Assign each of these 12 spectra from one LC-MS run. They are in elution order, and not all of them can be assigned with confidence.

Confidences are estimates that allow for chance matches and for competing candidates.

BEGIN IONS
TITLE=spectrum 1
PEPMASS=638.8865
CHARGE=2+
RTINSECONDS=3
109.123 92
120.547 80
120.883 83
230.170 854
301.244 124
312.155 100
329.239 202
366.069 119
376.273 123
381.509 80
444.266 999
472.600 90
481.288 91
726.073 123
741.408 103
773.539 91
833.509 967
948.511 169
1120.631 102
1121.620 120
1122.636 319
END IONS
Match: none found

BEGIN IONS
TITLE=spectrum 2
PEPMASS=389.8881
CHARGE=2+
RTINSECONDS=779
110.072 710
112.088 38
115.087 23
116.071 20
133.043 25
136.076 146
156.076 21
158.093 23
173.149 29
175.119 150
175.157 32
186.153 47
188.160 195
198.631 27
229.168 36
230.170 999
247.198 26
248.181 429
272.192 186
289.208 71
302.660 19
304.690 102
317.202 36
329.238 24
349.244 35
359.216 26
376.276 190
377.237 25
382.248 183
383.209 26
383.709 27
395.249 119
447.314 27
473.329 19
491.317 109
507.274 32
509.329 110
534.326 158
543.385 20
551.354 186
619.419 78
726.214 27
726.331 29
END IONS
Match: unidentified

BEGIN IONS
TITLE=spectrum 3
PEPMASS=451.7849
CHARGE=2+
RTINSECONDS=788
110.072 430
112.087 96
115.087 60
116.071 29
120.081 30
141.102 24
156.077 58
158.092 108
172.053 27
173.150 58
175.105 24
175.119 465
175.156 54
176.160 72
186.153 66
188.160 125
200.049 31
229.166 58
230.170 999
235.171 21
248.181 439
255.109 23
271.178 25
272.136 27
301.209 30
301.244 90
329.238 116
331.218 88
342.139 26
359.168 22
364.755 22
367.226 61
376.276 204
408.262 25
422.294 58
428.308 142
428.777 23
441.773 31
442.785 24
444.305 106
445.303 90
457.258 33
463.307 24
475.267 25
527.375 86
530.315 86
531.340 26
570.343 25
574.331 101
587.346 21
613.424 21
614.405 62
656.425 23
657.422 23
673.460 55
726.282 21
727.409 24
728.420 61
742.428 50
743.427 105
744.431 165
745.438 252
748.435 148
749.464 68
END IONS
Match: [+229.1629]-VVVSGGR, probability 50%
Peak identities:
* 112.087 = imm. R-NH3
* 158.092 = y1-NH3
* 175.119 = y1
* 230.170 = tag ion
* 272.136 = y3-NH3
* 301.244 = a1
* 329.238 = b1
* 359.168 = y4-NH3
* 428.308 = b2
* 442.785 = p-H2O^2+
* 475.267 = y5
* 527.375 = b3
* 574.331 = y6
* 614.405 = b4

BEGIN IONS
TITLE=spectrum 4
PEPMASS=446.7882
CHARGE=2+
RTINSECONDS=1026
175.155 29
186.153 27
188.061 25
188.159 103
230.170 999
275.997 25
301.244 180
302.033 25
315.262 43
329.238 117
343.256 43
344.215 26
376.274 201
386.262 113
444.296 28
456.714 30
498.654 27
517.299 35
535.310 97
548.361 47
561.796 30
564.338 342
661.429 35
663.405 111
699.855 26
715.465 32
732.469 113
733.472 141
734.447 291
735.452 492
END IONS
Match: no reliable match

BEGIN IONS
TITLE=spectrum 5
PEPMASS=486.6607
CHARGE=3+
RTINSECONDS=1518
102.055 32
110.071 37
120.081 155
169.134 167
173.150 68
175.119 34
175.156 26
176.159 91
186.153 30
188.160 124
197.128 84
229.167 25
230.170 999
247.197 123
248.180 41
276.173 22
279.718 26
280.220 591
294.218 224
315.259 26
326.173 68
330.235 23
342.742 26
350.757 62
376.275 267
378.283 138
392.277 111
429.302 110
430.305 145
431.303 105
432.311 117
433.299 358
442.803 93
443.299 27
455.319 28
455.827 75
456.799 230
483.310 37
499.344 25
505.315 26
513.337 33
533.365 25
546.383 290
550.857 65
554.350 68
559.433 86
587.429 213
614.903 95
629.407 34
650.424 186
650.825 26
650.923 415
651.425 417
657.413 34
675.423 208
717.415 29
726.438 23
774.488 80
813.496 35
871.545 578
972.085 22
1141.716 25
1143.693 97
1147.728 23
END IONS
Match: [+229.1629]-K[+229.1629]PVELGK[+229.1629], probability 99%
Peak identities:
* 102.055 = imm. E
* 230.170 = tag ion
* 294.218 = b1^2+
* 326.173 = PVE internal
* 342.742 = b2^2+
* 376.275 = y1
* 392.277 = b3^2+
* 433.299 = y2
* 456.799 = b4^2+
* 513.337 = b5^2+
* 546.383 = y3
* 559.433 = a1
* 587.429 = b1
* 657.413 = y4-H2O
* 675.423 = y4
* 774.488 = y5
* 871.545 = y6

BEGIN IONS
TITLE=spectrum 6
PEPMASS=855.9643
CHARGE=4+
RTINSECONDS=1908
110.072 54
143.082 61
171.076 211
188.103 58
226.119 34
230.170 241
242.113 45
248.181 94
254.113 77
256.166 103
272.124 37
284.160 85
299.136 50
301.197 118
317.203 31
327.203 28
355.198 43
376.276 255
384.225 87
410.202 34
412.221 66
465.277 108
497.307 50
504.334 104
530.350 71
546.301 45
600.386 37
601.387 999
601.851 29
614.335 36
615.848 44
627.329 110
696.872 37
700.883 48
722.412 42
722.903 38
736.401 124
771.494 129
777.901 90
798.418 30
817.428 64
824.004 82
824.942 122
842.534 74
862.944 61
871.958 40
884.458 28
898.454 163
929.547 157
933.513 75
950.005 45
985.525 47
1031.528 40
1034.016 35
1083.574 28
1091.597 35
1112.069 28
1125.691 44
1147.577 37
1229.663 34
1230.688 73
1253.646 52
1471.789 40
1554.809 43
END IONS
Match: no confident match

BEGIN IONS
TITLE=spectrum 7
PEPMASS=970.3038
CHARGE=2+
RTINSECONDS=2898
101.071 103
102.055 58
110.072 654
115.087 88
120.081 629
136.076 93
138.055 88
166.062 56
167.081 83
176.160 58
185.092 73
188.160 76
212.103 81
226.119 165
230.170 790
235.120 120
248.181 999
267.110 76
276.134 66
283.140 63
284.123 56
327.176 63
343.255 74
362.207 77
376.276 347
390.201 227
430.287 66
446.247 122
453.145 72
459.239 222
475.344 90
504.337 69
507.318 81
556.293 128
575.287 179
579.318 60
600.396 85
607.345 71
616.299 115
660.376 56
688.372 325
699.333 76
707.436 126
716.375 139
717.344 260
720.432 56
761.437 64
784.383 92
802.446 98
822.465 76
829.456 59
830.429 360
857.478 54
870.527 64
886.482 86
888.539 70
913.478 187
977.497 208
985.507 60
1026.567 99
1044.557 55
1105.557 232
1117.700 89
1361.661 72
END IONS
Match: no confident match

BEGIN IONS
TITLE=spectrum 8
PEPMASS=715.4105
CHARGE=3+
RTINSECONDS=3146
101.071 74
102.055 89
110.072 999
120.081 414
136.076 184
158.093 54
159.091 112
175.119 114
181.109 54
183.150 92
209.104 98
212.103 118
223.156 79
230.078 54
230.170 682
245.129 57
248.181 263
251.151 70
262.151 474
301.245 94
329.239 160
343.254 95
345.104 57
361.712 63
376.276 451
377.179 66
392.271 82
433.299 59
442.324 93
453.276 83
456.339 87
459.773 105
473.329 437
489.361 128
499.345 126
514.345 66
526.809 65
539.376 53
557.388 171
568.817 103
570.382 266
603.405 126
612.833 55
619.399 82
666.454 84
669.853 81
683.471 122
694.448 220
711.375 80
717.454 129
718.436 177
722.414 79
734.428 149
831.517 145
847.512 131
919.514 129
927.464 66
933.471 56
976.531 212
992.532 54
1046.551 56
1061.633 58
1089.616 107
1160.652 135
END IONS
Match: no confident match

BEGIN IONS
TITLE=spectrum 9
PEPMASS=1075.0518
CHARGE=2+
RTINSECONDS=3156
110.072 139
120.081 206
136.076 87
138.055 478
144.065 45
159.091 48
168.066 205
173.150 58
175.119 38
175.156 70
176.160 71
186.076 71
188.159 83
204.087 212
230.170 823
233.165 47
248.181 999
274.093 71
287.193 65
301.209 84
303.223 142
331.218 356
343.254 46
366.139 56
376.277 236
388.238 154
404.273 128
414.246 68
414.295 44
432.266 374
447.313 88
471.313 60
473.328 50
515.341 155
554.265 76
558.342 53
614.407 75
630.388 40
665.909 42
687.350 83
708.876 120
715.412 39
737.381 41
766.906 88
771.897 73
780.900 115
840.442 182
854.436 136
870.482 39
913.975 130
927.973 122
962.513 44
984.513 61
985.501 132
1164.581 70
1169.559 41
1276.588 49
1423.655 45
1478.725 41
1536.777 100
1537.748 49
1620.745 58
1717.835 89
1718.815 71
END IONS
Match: unknown

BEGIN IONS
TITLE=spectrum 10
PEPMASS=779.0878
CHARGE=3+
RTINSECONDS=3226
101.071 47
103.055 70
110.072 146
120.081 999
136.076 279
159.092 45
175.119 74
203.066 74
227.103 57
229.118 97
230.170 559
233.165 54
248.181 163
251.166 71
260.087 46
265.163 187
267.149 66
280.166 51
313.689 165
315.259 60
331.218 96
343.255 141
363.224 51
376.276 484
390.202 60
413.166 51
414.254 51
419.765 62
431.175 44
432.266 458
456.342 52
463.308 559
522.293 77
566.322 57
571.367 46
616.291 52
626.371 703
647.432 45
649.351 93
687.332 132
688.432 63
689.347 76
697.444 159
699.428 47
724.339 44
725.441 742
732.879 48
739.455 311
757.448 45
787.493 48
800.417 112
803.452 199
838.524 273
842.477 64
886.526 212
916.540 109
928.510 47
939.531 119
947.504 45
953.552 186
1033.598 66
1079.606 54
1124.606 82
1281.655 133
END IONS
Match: unknown

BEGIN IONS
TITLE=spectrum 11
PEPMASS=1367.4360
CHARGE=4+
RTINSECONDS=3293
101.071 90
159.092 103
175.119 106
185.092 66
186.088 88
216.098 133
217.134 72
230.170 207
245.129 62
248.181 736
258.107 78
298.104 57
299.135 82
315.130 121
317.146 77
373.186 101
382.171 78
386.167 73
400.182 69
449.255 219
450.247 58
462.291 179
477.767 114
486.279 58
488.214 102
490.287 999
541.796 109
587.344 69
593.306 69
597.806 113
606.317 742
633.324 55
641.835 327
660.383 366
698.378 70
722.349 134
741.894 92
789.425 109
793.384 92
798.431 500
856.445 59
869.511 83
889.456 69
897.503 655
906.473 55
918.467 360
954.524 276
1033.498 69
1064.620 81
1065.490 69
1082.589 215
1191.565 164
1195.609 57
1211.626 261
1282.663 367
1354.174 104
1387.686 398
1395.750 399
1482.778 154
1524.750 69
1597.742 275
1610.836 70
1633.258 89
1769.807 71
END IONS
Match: unassigned

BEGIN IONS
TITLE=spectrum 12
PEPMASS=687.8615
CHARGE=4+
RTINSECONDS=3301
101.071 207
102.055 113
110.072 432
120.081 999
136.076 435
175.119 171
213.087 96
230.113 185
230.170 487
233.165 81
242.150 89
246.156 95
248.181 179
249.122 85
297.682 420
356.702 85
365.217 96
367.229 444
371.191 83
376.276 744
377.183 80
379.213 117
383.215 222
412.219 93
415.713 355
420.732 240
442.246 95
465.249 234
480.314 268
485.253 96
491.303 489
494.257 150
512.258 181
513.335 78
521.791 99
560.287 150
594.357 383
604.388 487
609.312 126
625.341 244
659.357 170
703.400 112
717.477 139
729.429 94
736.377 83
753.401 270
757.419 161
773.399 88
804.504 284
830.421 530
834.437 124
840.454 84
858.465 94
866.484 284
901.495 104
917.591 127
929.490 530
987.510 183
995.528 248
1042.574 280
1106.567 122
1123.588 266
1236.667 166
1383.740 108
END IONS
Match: no peptide assigned
Some peaks fit a peptide that may have been co-isolated: [+229.1629]-SDQVNGVLVLSLLDK[+229.1629] (3+), giving y1 376.276, y2 491.303, b3 560.287, y3 604.388, b4 659.357, b5 773.399, y5 804.504, b6 830.421, y6 917.591, b7 929.490, b8 1042.574

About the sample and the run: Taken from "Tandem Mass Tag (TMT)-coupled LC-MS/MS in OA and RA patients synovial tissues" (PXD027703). The sample under study is from Homo sapiens. Recorded for this sample: run type: fraction series; material: synovial tissue; mixed groups: rheumatoid arthritis pools and osteoarthritis pools; extract: high pH reversed-phase peptide fraction. The digestion used trypsin. Instrument and fragmentation method: Q Exactive, HCD.